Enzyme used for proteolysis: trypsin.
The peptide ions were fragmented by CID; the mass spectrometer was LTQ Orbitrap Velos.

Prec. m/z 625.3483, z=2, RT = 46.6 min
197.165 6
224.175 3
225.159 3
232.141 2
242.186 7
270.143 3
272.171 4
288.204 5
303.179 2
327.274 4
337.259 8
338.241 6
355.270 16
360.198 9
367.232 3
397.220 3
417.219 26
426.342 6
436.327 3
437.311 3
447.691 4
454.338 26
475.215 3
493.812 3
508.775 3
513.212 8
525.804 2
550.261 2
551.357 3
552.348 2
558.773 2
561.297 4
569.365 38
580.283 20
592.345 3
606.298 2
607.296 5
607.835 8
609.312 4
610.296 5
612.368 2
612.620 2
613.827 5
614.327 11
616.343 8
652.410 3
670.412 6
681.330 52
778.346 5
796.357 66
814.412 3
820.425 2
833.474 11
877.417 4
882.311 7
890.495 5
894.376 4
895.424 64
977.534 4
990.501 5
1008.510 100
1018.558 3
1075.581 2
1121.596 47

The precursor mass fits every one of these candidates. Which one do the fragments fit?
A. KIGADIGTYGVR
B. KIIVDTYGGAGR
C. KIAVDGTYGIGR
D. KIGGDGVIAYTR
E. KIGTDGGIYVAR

The answer is B.

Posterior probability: 99%
Labelled peaks: b2-18 224.175 | b2-17 225.159 | y2 232.141 | b2 242.186 | y3 303.179 | a3 327.274 | b3-18 337.259 | b3-17 338.241 | b3 355.270 | y4 360.198 | y5 417.219 | a4 426.342 | b4-18 436.327 | b4-17 437.311 | b4 454.338 | b5-18 551.357 | y11^2+ 561.297 | b5 569.365 | y6 580.283 | p-18^2+ 616.343 | b6 670.412 | y7 681.330 | y8-18 778.346 | y8 796.357 | b7 833.474 | y9-18 877.417 | b8 890.495 | y9 895.424 | y10-18 990.501 | y10 1008.510 | b10 1018.558 | b11 1075.581 | y11 1121.596